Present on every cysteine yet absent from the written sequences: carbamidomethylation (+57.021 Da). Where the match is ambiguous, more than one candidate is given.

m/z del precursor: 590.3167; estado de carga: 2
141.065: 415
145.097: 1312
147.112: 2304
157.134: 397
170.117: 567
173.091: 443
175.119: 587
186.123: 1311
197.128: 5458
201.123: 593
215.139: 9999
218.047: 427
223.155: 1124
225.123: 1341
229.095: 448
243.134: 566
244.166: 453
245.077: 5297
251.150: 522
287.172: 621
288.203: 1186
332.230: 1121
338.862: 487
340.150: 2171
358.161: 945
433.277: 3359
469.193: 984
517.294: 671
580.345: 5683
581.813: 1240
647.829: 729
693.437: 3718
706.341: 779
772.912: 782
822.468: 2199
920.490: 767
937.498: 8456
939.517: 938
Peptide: EIDEIFTGKK (confident)
Theoretical neutral mass: 1178.6183 Da; Matched intensity: 66%; Backbone bonds with an ion: 6 of 9; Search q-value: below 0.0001; Observed mass: 1178.619 Da; Stretches of unproven order: E1-I2, E4-I5, G8-K9
Marked peaks: 147.112 [y1] | 186.123 [int. GK] | 215.139 [a2] | 225.123 [b2-H2O] | 243.134 [b2] | 245.077 [int. DE] | 287.172 [int. TGK] | 332.230 [y3] | 340.150 [b3-H2O] | 358.161 [b3] | 433.277 [y4] | 469.193 [b4-H2O] | 580.345 [y5] | 822.468 [y7] | 937.498 [y8]

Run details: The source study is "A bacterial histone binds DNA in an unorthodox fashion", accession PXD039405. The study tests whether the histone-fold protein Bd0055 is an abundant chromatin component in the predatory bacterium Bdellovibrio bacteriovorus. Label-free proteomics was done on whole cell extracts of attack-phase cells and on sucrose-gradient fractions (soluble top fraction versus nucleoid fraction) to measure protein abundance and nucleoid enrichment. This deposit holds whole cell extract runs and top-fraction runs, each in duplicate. Recorded for this sample: organism: Bdellovibrio bacteriovorus; material: cells; extract: whole cell extract; method: Q Exactive, HCD, 120 min gradient. Digestion: trypsin. Fragmentation: HCD.